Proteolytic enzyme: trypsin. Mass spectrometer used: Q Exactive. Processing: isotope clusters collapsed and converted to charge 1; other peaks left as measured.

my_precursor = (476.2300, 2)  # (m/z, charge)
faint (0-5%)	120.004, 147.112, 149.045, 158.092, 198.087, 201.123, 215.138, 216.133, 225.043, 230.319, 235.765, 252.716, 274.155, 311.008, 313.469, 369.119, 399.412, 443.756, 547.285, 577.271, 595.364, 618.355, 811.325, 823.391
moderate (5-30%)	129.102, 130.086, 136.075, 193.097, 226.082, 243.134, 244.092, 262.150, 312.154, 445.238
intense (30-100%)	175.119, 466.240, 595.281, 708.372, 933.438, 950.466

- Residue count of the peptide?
  A total of 8 residues.

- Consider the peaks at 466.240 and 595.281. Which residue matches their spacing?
  The difference is 129.041, which corresponds to glutamate (E), residue mass 129.043.

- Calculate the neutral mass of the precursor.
  First m/z − 1.00728, then × 2: 950.445 Da.

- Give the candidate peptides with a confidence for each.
  1. QDLEGFSR, 99%

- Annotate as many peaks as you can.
  466.240 → y4
595.281 → y5
708.372 → y6
175.119 → y1
262.150 → y2
243.134 → LE internal
226.082 → b2-18
244.092 → b2
577.271 → y5-18
215.138 → LE-28 internal
823.391 → y7
158.092 → y1-17

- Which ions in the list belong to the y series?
  y1, y2, y4, y5, y6 and y7.